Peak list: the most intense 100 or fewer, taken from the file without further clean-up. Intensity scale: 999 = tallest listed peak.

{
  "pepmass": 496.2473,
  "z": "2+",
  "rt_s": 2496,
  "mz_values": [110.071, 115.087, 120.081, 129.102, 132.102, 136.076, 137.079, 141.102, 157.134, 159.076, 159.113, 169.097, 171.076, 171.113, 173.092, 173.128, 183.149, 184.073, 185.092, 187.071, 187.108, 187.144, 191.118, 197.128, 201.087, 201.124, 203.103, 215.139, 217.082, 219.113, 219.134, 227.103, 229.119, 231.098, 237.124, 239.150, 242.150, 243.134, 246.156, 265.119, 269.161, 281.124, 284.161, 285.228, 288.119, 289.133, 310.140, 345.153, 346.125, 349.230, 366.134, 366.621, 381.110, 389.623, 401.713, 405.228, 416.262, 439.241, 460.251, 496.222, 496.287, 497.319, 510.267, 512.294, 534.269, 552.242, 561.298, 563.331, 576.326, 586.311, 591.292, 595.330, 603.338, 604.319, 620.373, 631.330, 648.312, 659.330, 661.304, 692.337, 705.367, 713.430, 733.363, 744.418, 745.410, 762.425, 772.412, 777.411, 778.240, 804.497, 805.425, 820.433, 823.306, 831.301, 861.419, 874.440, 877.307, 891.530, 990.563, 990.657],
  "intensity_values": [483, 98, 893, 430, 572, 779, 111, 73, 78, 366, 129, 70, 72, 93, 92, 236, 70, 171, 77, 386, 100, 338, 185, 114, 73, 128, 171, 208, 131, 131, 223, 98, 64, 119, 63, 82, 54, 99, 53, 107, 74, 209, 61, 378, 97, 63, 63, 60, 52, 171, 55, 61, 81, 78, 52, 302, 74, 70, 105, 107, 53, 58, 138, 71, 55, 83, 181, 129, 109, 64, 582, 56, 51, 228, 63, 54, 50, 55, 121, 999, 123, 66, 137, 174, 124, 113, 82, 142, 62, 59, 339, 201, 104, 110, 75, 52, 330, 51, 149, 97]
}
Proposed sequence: GEITGEVRM
Est. probability: 0.60
Other contenders: GELTGEVRM 0.35
Fragment matches (top candidate): 405.228 is y3, 534.269 is y4, 591.292 is y5, 692.337 is y6, 805.425 is y7, 187.071 is b2, 289.133 is y2-NH3, 159.076 is a2

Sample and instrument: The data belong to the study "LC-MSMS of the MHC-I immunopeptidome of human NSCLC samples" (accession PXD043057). The sample material stems from Homo sapiens. Sample conditions: material: lung tumor tissue; clinical group: non-small cell lung carcinoma; extract: MHC class I immunoprecipitation (W6/32), eluted peptides. The workflow contained no protease digestion step. Analysis was carried out on orbitrap.